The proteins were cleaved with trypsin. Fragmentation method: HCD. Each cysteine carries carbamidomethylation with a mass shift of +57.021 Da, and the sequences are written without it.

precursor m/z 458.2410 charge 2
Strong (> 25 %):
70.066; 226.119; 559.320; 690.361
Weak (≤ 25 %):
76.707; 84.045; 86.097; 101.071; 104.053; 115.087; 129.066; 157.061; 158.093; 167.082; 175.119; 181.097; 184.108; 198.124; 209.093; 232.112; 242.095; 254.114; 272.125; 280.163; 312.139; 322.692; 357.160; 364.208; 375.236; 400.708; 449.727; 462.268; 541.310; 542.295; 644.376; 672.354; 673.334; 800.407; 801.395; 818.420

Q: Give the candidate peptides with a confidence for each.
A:
1. PQMPSSLR [confident, 99%]

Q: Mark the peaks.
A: 70.066: immonium P | 84.045: immonium Q-17 | 86.097: immonium L/I | 101.071: immonium Q | 104.053: immonium M | 158.093: y1-17 | 175.119: y1 | 198.124: a2 | 209.093: b2-17 | 226.119: b2 | 254.114: int(PSS-18) | 272.125: int(PSS) | 280.163: y5^2 | 357.160: b3 | 375.236: y3 | 400.708: y7-18^2 | 449.727: precursor-17^2 | 462.268: y4 | 541.310: y5-18 | 542.295: y5-17 | 559.320: y5 | 672.354: y6-18 | 673.334: y6-17 | 690.361: y6 | 800.407: y7-18 | 801.395: y7-17 | 818.420: y7

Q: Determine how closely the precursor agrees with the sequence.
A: The deviation from the calculated m/z of 458.2395 is +3.3 ppm.